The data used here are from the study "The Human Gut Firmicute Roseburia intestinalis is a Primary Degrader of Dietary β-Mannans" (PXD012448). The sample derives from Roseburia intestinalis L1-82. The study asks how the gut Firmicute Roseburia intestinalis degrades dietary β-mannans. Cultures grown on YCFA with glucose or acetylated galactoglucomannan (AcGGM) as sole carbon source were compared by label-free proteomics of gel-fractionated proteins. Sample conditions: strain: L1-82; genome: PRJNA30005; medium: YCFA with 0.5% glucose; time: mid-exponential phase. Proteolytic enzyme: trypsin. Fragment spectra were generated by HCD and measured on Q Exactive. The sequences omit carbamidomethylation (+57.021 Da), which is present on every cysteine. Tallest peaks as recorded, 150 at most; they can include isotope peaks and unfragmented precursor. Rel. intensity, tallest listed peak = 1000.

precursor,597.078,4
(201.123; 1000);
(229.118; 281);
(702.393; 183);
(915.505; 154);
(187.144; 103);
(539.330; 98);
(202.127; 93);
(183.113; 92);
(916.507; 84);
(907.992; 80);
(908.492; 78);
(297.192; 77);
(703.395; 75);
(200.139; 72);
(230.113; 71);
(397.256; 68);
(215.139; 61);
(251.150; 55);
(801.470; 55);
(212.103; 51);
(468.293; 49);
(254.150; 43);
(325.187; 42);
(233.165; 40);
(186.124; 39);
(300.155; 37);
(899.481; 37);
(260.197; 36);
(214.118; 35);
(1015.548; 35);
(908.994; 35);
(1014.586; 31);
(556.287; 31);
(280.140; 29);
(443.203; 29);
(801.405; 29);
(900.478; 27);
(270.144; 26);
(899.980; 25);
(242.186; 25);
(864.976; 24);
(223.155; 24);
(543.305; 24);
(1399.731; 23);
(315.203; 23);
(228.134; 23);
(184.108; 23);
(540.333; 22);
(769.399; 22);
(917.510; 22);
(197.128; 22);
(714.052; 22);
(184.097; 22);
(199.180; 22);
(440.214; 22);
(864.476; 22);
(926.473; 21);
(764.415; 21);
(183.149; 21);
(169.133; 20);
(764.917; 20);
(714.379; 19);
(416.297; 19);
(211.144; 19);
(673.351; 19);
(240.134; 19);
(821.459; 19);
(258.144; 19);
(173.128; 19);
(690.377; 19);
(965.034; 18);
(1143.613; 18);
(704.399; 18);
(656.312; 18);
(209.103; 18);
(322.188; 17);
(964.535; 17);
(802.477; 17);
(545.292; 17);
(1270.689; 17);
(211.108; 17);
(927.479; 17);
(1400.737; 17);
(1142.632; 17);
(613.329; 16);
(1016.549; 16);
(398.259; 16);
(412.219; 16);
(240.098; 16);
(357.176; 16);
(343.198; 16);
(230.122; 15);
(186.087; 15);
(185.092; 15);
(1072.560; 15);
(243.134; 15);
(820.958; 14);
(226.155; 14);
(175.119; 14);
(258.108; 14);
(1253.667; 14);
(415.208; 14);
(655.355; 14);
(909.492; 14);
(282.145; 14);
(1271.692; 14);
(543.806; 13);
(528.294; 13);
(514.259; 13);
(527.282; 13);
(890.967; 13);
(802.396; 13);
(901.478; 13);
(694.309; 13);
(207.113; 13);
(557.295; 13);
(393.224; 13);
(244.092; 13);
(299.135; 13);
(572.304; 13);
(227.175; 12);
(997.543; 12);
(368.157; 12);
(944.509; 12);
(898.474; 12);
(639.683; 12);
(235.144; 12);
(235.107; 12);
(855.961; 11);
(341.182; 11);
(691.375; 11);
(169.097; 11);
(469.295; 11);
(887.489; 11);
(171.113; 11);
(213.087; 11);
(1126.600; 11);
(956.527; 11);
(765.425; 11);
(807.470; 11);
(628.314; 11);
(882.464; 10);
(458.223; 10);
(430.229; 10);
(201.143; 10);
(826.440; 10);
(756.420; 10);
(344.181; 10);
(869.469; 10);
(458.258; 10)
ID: DLAGTISSLKEQQVNVYAAHLK [0.99]
Modified residues: none; Elemental formula: C105H173N29O34; Theoretical neutral mass: 2384.2700 Da; Bonds covered: 17 of 21; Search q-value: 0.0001; From protein: RNA methyltransferase, TrmH family (RIL182_01124, C7G6D1); Protein's organism: Roseburia intestinalis; Precursor neutral mass: 2384.283 Da; Residues the ladder does not order: D1-L2, Q13-V14, N15-V16, L21-K22
Peak annotations: 260.197 -> y2, 397.256 -> y3, 468.293 -> y4, 539.330 -> y5, 702.393 -> y6, 915.505 -> y8, 458.258 -> y8^2+, 1142.632 -> y10, 1270.689 -> y11, 1399.731 -> y12, 764.415 -> y13^2+, 820.958 -> y14^2+, 864.476 -> y15^2+, 907.992 -> y16^2+, 964.535 -> y17^2+, 229.118 -> b2, 300.155 -> b3, 357.176 -> b4, 458.223 -> b5, 242.186 -> y2-H2O, 898.474 -> y8-NH3, 997.543 -> y9-NH3, 1253.667 -> y11-NH3, 855.961 -> y15-NH3^2+, 899.481 -> y16-NH3^2+, 211.108 -> b2-H2O, 282.145 -> b3-H2O, 440.214 -> b5-H2O, 613.329 -> b12-H2O^2+, 201.123 -> a2, 430.229 -> a5, 186.124 -> internal VN-CO, 187.144 -> internal TI-CO, 197.128 -> internal TI-H2O, 200.139 -> internal QV-CO, 207.113 -> internal YA-CO, 209.103 -> internal AH, 212.103 -> internal AGT-H2O, 214.118 -> internal VN, 215.139 -> internal TI, 223.155 -> internal HL-CO, 228.134 -> internal QV, 230.113 -> internal AGT, 235.107 -> internal YA, 240.098 -> internal EQ-H2O, 240.134 -> internal KE-H2O, 251.150 -> internal HL, 258.108 -> internal EQ, 258.144 -> internal KE, 280.140 -> internal AAH, 322.188 -> internal AHL, 343.198 -> internal LAGT, 393.224 -> internal AAHL, 443.203 -> internal YAAH, 514.259 -> internal KEQQ, 201.143 -> internal QV-CO iso1, 202.127 -> a2 iso1, 230.122 -> b2 iso1, 398.259 -> y3 iso1, 469.295 -> y4 iso1, 540.333 -> y5 iso1, 703.395 -> y6 iso1, 704.399 -> y6 iso2, 764.917 -> y13^2+ iso1, 765.425 -> y13^2+ iso2, 821.459 -> y14^2+ iso1, 864.976 -> y15^2+ iso1, 899.980 -> y16-NH3^2+ iso1, 900.478 -> y16-NH3^2+ iso2, 908.492 -> y16^2+ iso1, 908.994 -> y16^2+ iso2, 909.492 -> y16^2+ iso3, 916.507 -> y8 iso1, 917.510 -> y8 iso2, 965.034 -> y17^2+ iso1, 1271.692 -> y11 iso1, 1400.737 -> y12 iso1